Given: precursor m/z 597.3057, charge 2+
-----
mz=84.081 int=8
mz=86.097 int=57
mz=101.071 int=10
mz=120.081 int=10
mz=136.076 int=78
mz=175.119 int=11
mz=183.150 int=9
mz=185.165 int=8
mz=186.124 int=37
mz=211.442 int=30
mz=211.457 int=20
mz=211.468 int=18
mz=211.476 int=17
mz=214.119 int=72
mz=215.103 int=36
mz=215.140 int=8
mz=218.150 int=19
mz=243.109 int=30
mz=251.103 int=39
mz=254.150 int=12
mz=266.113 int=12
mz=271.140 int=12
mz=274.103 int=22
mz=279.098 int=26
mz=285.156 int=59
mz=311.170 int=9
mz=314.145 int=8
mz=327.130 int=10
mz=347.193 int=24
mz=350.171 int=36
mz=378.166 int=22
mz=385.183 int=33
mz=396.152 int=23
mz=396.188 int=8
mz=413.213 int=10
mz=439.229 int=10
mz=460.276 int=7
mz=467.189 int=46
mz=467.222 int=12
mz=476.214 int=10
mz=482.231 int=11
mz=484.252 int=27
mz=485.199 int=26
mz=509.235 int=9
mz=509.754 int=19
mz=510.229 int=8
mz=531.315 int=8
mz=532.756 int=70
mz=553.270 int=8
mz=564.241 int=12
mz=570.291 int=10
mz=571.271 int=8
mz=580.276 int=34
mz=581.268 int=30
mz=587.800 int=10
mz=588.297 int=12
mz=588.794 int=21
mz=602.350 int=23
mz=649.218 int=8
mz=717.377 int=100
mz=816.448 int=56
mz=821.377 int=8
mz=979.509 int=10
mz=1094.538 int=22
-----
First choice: VN[+0.9840]YVN[+0.9840]AAIEAK
Confidence in the match: 0.99
Elemental formula: C53H84N12O19; Precursor error: -0.6 ppm; Bonds covered: 9 of 10; Protein match: D-3-phosphoglycerate dehydrogenase (serA, P73821); Protein's organism: Synechocystis sp.; Neutral mass: 1192.597 Da
Fragment ions: y2 (218.15), y3 (347.19), y4 (460.28), y5 (531.32), y6 (602.35), y7 (717.38), y8 (816.45), y9 (979.51), y10 (1094.54), b2 (215.10), b3 (378.17), a3 (350.17), p-H2O++ (588.30), p-NH3++ (588.79), imm. K-NH3 (84.08), imm. L/I (86.10), imm. Y (136.08)

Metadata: The biological source of the sample is Synechocystis sp. PCC 6803 substr. GT-I. Recorded for this sample: strain: PCC 6803 substrain GT-I; material: cells; medium: BG-11; setting: turbidostat photobioreactor, artificial day-night light regime, 7% CO2. The digesting enzyme was trypsin. Mass spectrometer: Q Exactive HF. Fragmentation method: HCD.